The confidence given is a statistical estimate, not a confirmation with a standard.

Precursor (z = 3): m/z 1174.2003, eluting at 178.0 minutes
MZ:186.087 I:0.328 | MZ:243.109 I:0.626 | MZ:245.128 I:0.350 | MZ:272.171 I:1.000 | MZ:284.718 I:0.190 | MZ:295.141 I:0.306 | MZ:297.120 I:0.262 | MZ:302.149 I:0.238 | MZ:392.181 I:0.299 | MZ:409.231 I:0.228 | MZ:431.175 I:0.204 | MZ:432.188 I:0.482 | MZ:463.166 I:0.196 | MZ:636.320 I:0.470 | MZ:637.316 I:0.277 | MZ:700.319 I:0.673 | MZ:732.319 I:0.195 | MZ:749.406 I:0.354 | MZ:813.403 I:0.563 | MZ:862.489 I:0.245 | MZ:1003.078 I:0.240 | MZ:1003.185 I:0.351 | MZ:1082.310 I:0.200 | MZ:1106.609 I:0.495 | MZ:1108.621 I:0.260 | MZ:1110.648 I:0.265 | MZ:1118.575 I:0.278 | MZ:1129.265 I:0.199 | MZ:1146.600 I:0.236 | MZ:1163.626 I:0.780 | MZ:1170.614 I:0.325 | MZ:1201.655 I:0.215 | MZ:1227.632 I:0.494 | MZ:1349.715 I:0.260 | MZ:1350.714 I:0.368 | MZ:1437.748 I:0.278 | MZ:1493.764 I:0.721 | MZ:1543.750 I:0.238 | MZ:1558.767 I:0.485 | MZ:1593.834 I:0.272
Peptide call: GQGAYMTDVDGNTYLDYVGSWGPFILGSM[+15.9949]HPR 90%
Molecular formula: C157H226N40O49S2 | Calculated mass: 3519.5864 Da | Intensity explained: 62% | Bond coverage: 8 of 31 | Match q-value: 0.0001 | Neutral mass: 3519.579 Da | Residues the ladder does not order: G1-Q2, A4-W21, P23-I25, G27-M29, P31-R32
Peaks accounted for:
MZ:186.087 I:0.328 ann:b2 | MZ:243.109 I:0.626 ann:b3 | MZ:245.128 I:0.350 ann:unknown | MZ:272.171 I:1.000 ann:y2 | MZ:284.718 I:0.190 ann:unknown | MZ:295.141 I:0.306 ann:unknown | MZ:297.120 I:0.262 ann:b4-NH3 | MZ:302.149 I:0.238 ann:int GPF | MZ:392.181 I:0.299 ann:int YLD | MZ:409.231 I:0.228 ann:y3 | MZ:431.175 I:0.204 ann:int TDVD | MZ:432.188 I:0.482 ann:unknown | MZ:463.166 I:0.196 ann:unknown | MZ:636.320 I:0.470 ann:y6-CH4SO | MZ:637.316 I:0.277 ann:unknown | MZ:700.319 I:0.673 ann:y6 | MZ:732.319 I:0.195 ann:unknown | MZ:749.406 I:0.354 ann:y7-CH4SO | MZ:813.403 I:0.563 ann:y7 | MZ:862.489 I:0.245 ann:y8-CH4SO | MZ:1003.078 I:0.240 ann:unknown | MZ:1003.185 I:0.351 ann:unknown | MZ:1082.310 I:0.200 ann:unknown | MZ:1106.609 I:0.495 ann:y10-CH4SO | MZ:1108.621 I:0.260 ann:unknown | MZ:1110.648 I:0.265 ann:unknown | MZ:1118.575 I:0.278 ann:unknown | MZ:1129.265 I:0.199 ann:unknown | MZ:1146.600 I:0.236 ann:unknown | MZ:1163.626 I:0.780 ann:y11-CH4SO | MZ:1170.614 I:0.325 ann:y10 | MZ:1201.655 I:0.215 ann:unknown | MZ:1227.632 I:0.494 ann:y11 | MZ:1349.715 I:0.260 ann:y12-CH4SO | MZ:1350.714 I:0.368 ann:y12-CH4SO+i | MZ:1437.748 I:0.278 ann:unknown | MZ:1493.764 I:0.721 ann:y14-CH4SO | MZ:1543.750 I:0.238 ann:unknown | MZ:1558.767 I:0.485 ann:unknown | MZ:1593.834 I:0.272 ann:unknown

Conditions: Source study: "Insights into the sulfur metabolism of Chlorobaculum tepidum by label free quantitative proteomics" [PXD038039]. The sample analysed here came from Chlorobaculum tepidum TLS. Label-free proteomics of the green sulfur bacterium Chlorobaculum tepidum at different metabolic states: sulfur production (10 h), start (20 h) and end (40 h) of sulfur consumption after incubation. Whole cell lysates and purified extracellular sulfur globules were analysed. Conditions of this sample: material: whole cell lysate; time: 40 hours post incubation. Digestion protease: trypsin. For these spectra the fragmentation method was HCD.